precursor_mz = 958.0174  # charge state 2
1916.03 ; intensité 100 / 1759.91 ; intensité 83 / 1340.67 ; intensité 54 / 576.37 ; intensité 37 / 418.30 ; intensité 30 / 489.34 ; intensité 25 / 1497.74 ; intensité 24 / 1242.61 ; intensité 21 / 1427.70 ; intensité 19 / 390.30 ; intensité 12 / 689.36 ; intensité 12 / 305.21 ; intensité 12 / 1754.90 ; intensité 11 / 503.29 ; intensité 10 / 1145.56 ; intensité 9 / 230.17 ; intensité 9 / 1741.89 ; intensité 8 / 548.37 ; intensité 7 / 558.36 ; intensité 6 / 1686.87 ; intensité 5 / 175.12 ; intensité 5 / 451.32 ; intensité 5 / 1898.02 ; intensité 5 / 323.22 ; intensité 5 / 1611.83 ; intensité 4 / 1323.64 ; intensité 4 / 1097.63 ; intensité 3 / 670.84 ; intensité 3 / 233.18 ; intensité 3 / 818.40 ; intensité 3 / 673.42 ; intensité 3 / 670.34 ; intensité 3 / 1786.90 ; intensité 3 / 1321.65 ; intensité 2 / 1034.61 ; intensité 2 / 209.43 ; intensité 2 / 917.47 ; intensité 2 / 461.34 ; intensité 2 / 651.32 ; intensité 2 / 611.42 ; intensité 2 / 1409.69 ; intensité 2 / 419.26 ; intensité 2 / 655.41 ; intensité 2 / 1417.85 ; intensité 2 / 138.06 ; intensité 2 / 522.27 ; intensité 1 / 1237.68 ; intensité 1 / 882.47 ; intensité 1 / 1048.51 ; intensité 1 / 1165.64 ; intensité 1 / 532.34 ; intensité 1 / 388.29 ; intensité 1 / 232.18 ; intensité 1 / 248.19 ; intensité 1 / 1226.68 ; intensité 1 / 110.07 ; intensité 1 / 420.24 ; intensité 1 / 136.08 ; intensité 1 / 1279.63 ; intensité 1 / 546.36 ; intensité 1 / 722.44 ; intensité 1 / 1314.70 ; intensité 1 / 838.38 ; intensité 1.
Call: (tmtpro)-LASPPPMVEGEGLASR, probability 99%
Modified residues: a TMTpro tag on the N-terminus
Elemental formula: C77[13C]7H140N20[15N]2O26S
Share of listed intensity explained: 41%
Bonds covered: 11 of 15
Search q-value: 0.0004
Protein: Ankyrin-3 isoform X22 (ANK3, A0A9F5N0V8)
Protein's organism: Python bivittatus
Annotation:
- 175.12: y1
- 305.21: tag ion
- 390.30: a1
- 418.30: b1
- 461.34: a2
- 489.34: b2
- 503.29: y5
- 522.27: int PPPMV
- 548.37: a3
- 558.36: b3-18
- 576.37: b3
- 651.32: int PPPMVE
- 655.41: b4-18
- 670.34: y13^2+
- 670.84: y13^2+ isotope
- 673.42: b4
- 689.36: y7
- 818.40: y8
- 917.47: y9
- 1048.51: y10
- 1097.63: b8
- 1145.56: y11
- 1226.68: b9
- 1242.61: y12
- 1321.65: y13-18
- 1497.74: y15

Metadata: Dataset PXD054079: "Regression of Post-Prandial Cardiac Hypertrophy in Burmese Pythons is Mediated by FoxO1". The sample was obtained from Python bivittatus. Experimental condition: material: heart ventricle tissue; mixed: pooled feeding timepoints (TMT multiplex). enzyme=trypsin. What were the spectra measured on? Q Exactive HF-X. Charge deconvolution was applied to those fragments whose charge was readable.